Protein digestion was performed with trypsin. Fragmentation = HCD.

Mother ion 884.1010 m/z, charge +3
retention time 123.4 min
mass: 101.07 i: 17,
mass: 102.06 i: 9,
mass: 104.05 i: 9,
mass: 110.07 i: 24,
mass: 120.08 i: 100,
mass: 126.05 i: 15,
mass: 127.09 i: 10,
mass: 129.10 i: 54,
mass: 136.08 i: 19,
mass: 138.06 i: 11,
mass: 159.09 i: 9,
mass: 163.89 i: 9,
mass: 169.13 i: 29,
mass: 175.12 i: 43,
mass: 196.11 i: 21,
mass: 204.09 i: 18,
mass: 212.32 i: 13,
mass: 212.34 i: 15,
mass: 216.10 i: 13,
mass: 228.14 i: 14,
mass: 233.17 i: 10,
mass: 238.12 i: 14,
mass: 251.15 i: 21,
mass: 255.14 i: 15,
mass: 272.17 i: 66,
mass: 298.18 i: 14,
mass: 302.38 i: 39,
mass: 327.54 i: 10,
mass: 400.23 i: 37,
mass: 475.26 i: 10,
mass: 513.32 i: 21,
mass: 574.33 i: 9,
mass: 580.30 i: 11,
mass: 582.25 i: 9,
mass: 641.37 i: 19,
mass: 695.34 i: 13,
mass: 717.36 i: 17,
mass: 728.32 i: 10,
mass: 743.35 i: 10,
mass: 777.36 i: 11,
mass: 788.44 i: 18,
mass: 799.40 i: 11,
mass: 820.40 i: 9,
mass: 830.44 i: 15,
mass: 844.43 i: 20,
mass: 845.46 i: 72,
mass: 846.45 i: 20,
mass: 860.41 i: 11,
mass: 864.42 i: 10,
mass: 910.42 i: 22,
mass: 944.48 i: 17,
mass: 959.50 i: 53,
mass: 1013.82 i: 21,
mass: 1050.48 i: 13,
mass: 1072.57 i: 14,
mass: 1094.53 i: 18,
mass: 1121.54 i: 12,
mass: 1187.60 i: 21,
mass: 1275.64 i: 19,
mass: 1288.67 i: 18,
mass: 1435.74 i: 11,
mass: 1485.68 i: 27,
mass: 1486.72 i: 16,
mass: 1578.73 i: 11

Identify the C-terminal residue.
Arginine (R).

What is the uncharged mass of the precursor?
Evaluating 3 × (m/z − 1.00728) gives 2649.281 Da.

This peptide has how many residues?
Residues: 23.

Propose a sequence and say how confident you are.
IHTDIDSQGTFFTDLNGFQIQPR [almost certain]

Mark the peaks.
101.07 = imm. Q, 110.07 = imm. H, 120.08 = imm. F, 175.12 = y1, 216.10 = int SQ, 228.14 = int LN, 251.15 = b2, 255.14 = y2-NH3, 272.17 = y2, 400.23 = y3, 513.32 = y4, 580.30 = b5, 641.37 = y5, 695.34 = b6, 788.44 = y6, 845.46 = y7, 846.45 = y7 M+1, 910.42 = b8, 959.50 = y8, 1050.48 = b10-H2O, 1072.57 = y9, 1187.60 = y10, 1288.67 = y11, 1435.74 = y12, 1578.73 = b14

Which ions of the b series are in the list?
b2, b5, b6, b8 and b14.

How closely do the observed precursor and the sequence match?
Calculated m/z 884.1014 implies an error of -0.4 ppm.

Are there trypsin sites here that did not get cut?
No site was missed.